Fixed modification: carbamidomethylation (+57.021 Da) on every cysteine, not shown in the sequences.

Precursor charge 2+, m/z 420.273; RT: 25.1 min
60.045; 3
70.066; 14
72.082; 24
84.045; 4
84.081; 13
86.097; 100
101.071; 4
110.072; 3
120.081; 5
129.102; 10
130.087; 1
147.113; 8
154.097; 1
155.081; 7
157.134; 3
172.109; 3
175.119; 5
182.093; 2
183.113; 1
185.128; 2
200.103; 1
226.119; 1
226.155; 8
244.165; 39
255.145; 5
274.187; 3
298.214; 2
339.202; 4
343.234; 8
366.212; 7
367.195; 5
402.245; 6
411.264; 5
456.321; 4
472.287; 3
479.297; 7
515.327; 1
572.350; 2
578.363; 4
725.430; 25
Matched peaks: 86.097 [immonium L/I] | 244.165 [y2] | 72.082 [immonium V] | 70.066 [immonium P] | 84.081 [immonium K-NH3] | 129.102 [y1-H2O] | 147.113 [y1] | 226.155 [y2-H2O] | 343.234 [y3] | 479.297 [b5-H2O] | 366.212 [b4-H2O] | 411.264 [parent-H2O(2+)] | 367.195 [b4-NH3] | 456.321 [y4] | 84.045 [immonium Q-NH3] | 578.363 [b6-H2O] | 101.071 [a1] | 157.134 [AL-CO internal] | 172.109 [a2] | 182.093 [b2-H2O] | 298.214 [ALI internal] | 185.128 [AL internal] | 200.103 [b2] | 130.087 [y1-NH3]
Top hit: QAALIVPK
Assignment confidence: high
Alternatives: none found
Modifications: none; Theoretical neutral mass: 838.5276 Da; Backbone bonds with an ion: 5 of 7; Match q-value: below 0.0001; Protein's organism: Myxococcus xanthus; Neutral mass: 838.531 Da

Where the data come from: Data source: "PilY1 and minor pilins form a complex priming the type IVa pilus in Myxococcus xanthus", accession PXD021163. The sample comes from Myxococcus xanthus DK 1622. Conditions of this sample: strain: DK1622 derivative. Cleavage enzyme: trypsin. The instrument used was Q Exactive.